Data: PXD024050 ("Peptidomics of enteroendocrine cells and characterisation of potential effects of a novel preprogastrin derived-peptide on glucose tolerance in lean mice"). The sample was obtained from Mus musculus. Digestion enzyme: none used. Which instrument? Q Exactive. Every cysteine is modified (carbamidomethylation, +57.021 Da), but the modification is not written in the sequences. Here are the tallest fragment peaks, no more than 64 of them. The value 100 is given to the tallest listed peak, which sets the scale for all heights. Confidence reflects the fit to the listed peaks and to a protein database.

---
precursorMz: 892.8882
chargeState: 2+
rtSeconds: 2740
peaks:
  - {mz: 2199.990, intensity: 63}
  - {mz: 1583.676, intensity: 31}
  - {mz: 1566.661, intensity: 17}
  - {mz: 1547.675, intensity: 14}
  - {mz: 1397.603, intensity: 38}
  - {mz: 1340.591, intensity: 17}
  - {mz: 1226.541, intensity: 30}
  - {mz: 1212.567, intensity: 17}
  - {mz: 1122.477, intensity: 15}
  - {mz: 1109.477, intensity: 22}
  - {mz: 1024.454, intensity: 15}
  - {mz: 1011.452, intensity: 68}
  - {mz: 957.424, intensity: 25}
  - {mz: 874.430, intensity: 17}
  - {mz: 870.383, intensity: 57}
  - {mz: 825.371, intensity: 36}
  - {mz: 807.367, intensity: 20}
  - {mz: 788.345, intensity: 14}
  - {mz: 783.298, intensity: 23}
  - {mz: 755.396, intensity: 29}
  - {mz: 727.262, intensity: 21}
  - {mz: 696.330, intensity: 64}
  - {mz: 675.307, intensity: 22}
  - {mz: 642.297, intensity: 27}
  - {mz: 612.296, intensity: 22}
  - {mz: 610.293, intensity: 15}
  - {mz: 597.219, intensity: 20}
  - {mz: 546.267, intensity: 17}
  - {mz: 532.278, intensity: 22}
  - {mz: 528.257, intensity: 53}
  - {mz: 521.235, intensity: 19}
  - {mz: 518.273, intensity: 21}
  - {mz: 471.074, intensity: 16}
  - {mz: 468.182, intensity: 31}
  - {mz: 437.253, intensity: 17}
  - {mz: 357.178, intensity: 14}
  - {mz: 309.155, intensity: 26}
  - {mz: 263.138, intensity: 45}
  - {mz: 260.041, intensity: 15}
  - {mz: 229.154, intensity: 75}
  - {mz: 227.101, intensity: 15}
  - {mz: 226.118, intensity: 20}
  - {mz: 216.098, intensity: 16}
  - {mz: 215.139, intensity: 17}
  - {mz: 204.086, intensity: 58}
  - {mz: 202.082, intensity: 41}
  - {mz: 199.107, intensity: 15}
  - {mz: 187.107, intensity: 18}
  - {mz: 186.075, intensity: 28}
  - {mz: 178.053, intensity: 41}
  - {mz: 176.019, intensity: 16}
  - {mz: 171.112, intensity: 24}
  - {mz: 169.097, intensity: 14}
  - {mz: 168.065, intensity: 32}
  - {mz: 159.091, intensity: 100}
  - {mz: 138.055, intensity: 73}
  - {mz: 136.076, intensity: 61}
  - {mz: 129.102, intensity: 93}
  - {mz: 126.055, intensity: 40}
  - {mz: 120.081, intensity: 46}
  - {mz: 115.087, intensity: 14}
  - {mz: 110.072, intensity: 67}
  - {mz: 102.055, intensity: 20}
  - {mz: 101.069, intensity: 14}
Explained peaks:
159.091: imm. W
229.154: y2
1011.452: y9
110.072: imm. H
696.330: y7
202.082: b2
1397.603: y13
825.371: y8
1583.676: y14
1226.541: y11
102.055: imm. E
807.367: y8-H2O
1566.661: y14-NH3
1340.591: y12
437.253: y4
1122.477: y10-NH3
Call: SNWGNSQWEGSDAHPI
Match confidence: very strong, 99%
Lower-ranked matches: none found
PTMs: none; Formula: C77H105N23O27; Precursor mass error: +3.8 ppm; Protein match: Integrin alpha-7 (Itga7, Q61738); Neutral mass: 1783.762 Da